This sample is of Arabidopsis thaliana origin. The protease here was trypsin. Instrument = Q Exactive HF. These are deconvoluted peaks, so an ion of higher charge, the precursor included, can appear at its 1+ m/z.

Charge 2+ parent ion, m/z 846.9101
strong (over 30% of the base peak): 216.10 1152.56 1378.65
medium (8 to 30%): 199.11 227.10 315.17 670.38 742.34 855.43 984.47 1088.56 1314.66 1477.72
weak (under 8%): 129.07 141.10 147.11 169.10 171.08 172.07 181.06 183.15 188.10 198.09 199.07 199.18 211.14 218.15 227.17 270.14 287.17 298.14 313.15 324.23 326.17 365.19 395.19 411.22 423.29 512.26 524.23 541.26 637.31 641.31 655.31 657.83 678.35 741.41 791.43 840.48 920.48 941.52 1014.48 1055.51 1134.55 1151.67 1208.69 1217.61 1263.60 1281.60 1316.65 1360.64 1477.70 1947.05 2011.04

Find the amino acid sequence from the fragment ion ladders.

The precursor at m/z 846.9101 with charge 2+ has a neutral mass of 1691.806 Da.

Series: y; read from: C-terminus; start: water plus a proton (19.018):
y1 147.11: +128.09 = K
y2 218.15: +71.04 = A
y3 365.19: +147.04 = M(+15.99)
y4 512.26: +147.07 = F
y5 655.31: +143.05 = E(+14.02)
y6 742.34: +87.03 = S
y7 855.43: +113.09 = L/I
y8 984.47: +129.04 = E
y9 1055.51: +71.04 = A
y10 1152.56: +97.05 = P
y11 1281.60: +129.04 = E
y12 1378.65: +97.05 = P
y13 1477.72: +99.07 = V
Remainder from the last y ion to MH+: 215.09 = possibly N + T, or Q + S (order not shown)

b series (read from the N-terminus; start 1.007, a proton):
b2 216.10: +215.09 = possibly N + T, or Q + S (order not shown)
b3 315.17: +99.07 = V
b5 541.26: +226.09 = possibly E + P (order not shown)

Result: <215.09>VPEPAELSE[Methyl]FM[Oxidation]AK, incomplete where a mass is shown. L stands for leucine or isoleucine, which have the same mass.

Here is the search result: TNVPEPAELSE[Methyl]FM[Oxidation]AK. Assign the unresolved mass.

TN accounts for the 215.09 gap (calc. 215.091).
Peptide mass: 1691.808 Da (calculated).

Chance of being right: 0.90
Marked peaks: 147.11 is y1 | 218.15 is y2 | 365.19 is y3 | 512.26 is y4 | 655.31 is y5 | 742.34 is y6 | 855.43 is y7 | 984.47 is y8 | 1055.51 is y9 | 1152.56 is y10 | 1281.60 is y11 | 641.31 is y11 2+ | 1378.65 is y12 | 1477.72 is y13 | 216.10 is b2 | 315.17 is b3 | 541.26 is b5 | 678.35 is y6-CH4SO | 791.43 is y7-CH4SO | 1088.56 is y10-CH4SO | 1134.55 is y10-H2O | 1217.61 is y11-CH4SO | 1263.60 is y11-H2O | 1314.66 is y12-CH4SO | 1360.64 is y12-H2O | 198.09 is b2-H2O | 199.07 is b2-NH3 | 298.14 is b3-NH3 | 395.19 is b4-NH3 | 524.23 is b5-NH3 | 188.10 is a2 | 287.17 is a3 | 141.10 is int. PA-CO | 169.10 is int. PA | 199.11 is int. PE-CO | 227.10 is int. PE | 326.17 is int. VPE | 411.22 is int. PAEL | 637.31 is int. PEPAEL